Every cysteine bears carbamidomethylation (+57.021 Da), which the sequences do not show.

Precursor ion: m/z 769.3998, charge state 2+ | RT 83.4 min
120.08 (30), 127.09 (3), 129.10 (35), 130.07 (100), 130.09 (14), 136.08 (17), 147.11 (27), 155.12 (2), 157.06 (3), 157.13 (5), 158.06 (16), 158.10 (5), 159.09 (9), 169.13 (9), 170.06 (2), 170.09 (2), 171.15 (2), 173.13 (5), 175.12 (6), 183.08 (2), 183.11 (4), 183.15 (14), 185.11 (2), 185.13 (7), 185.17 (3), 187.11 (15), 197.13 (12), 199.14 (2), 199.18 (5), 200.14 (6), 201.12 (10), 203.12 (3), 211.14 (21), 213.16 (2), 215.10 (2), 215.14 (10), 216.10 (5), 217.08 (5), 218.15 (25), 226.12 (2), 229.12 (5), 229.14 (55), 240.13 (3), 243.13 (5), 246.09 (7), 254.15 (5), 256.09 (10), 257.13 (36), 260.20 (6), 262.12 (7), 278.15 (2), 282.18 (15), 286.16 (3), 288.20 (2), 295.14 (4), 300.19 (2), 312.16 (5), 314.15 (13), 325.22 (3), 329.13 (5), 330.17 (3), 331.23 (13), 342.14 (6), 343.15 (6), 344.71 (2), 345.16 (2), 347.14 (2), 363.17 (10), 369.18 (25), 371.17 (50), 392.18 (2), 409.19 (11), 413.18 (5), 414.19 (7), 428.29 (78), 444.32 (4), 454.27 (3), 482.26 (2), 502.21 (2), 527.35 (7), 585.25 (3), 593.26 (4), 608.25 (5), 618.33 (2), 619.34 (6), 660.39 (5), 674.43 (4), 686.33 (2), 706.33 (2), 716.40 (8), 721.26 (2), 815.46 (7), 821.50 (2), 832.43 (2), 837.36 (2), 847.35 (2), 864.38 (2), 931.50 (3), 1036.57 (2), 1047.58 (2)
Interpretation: [Delta:H(2)C(2)]-MVNMTNFFVPLAK 90%
Modifications: an acetaldehyde adduct on the N-terminus; Monoisotopic mass: 1536.7833 Da; Cleavages seen: 11 of 12; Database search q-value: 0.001; Precursor neutral mass: 1536.785 Da; Order taken from the database: T5-N6
Matched peaks:
| m/z | ion |
|---|---|
| 147.11 | y1 |
| 218.15 | y2 |
| 331.23 | y3 |
| 428.29 | y4 |
| 527.35 | y5 |
| 674.43 | y6 |
| 821.50 | y7 |
| 158.06 | b1 |
| 257.13 | b2 |
| 371.17 | b3 |
| 502.21 | b4 |
| 864.38 | b7 |
| 129.10 | y1-18 |
| 130.09 | y1-17 |
| 200.14 | y2-18 |
| 201.12 | y2-17 |
| 585.25 | b5-18 |
| 847.35 | b7-17 |
| 130.07 | a1 |
| 229.14 | a2 |
| 157.13 | internal-LA-28 |
| 169.13 | internal-VP-28 |
| 183.15 | internal-PL-28 |
| 185.13 | internal-LA |
| 197.13 | internal-VP |
| 211.14 | internal-PL |
| 216.10 | internal-TN |
| 246.09 | internal-NM |
| 262.12 | internal-NF |
| 282.18 | internal-PLA |
| 295.14 | internal-FF |
| 329.13 | internal-NMT-18 |
| 345.16 | internal-TNF-18 |
| 347.14 | internal-NMT |
| 363.17 | internal-TNF |
| 409.19 | internal-NFF |
| 120.08 | immonium F |

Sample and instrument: Sample origin: Treponema denticola ATCC 35405. Recorded for this sample: strain: ATCC 35405. Protease for the digest: trypsin. Fragmentation: HCD; instrument: Q Exactive.